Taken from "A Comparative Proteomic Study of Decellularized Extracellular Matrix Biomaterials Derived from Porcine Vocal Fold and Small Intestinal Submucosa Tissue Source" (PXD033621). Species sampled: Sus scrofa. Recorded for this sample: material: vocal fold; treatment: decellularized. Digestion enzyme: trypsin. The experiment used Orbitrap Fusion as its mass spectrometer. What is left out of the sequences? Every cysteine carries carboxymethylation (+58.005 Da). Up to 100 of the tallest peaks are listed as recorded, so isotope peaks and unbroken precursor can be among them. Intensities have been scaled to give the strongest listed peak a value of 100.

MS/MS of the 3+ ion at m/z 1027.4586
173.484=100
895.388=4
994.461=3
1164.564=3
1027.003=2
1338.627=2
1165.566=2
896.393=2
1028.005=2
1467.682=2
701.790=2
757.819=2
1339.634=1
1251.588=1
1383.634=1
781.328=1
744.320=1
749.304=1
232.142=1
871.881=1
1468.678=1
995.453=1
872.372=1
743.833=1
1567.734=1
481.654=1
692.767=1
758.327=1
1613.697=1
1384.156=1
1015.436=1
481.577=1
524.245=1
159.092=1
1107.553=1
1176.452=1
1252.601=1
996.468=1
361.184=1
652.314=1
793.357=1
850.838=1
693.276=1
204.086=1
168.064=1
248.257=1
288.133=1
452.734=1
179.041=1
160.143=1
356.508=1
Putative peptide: WEENENGRCPQLVESSGLVNEQYEGR (probable, 90%)
Modified residues: only the fixed ones; Formula: C128H194N38O49S; Bond coverage: 14 of 25; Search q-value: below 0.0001; Neutral mass: 3079.354 Da; Order not shown by the fragments: W1-R8, P10-L12, N20-E21, G25-R26
Annotated peaks:
- 159.092: immonium W
- 232.142: y2
- 288.133: a2
- 361.184: y3
- 524.245: y4
- 652.314: y5
- 692.767: b11-NH3^2
- 749.304: b12-NH3^2
- 757.819: b12^2
- 758.327: b12^2 iso1
- 871.881: b14^2
- 895.388: y7
- 896.393: y7 iso1
- 994.461: y8
- 1015.436: b8
- 1107.553: y9
- 1164.564: y10
- 1165.566: y10 iso1
- 1176.452: b9
- 1251.588: y11
- 1252.601: y11 iso1
- 1338.627: y12
- 1339.634: y12 iso1
- 1467.682: y13
- 1468.678: y13 iso1
- 1613.697: b13